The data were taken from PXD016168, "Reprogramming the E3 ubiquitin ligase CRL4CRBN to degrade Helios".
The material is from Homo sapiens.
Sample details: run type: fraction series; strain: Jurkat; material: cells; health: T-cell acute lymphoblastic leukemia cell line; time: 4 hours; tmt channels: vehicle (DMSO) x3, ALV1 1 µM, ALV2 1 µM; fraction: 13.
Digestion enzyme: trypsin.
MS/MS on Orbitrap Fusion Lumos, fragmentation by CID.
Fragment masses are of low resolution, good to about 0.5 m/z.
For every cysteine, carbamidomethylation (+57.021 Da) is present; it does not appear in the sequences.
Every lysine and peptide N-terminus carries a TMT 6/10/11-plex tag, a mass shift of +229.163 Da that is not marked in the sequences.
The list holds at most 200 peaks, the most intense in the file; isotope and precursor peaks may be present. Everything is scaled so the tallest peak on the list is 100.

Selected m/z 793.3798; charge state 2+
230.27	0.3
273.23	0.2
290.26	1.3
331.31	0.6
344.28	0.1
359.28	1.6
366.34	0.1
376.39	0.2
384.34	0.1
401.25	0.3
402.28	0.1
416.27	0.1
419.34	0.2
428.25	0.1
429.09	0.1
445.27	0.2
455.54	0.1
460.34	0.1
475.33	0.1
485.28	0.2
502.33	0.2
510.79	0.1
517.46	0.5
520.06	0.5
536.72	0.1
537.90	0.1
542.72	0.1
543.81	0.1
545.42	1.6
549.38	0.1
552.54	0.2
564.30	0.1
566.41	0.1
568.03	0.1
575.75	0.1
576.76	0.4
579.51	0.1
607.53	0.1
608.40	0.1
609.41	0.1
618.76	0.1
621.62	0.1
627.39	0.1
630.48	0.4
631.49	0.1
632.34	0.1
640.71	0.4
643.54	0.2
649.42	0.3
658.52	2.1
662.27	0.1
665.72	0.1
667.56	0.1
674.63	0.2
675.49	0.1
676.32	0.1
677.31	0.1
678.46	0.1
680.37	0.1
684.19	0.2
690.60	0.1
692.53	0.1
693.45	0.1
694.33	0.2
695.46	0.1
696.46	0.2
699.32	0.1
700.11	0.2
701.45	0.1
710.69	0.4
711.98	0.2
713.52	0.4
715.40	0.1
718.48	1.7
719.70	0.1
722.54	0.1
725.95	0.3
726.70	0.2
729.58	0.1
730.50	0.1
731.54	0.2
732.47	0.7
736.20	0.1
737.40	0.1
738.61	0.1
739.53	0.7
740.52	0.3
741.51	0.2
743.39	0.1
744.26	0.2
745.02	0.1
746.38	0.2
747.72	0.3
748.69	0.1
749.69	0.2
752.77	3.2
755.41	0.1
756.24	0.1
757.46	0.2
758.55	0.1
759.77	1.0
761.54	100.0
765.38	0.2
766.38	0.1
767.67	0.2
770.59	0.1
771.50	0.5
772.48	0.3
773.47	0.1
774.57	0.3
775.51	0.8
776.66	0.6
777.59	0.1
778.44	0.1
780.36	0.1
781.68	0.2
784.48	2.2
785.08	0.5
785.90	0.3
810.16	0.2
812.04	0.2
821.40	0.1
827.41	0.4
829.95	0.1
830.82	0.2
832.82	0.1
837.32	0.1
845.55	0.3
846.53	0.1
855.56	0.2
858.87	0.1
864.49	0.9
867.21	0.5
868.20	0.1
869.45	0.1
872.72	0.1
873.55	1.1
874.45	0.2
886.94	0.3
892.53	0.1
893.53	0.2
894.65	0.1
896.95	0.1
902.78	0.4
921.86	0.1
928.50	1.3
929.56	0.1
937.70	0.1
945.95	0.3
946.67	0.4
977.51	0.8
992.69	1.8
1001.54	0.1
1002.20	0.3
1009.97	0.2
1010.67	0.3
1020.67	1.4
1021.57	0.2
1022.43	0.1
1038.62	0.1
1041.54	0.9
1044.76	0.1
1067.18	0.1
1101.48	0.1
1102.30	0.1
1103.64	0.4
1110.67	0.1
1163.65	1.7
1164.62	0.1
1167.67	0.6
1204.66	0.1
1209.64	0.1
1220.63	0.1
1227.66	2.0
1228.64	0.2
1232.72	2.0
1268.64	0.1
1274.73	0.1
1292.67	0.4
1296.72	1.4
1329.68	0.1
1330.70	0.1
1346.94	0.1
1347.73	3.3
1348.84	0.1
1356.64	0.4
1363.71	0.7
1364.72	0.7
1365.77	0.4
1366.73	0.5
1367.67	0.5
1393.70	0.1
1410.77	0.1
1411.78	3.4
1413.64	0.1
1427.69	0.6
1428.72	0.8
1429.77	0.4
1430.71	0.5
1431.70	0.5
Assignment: EWLTNFM(ox)EDR
Assignment confidence: 0.90
Modifications: oxidation on M7
Theoretical neutral mass: 1584.7445 Da
Mass error: +0.3 ppm
Matched intensity: 4%
Bonds covered: 2 of 9
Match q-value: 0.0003
Observed mass: 1584.745 Da
Stretches of unproven order: E1-L3, T4-D9
Matched peaks:
| m/z | ion |
|---|---|
| 658.52 | b_3+ |
| 1411.78 | b_9+ |
| 784.48 | precursor-H2O++ |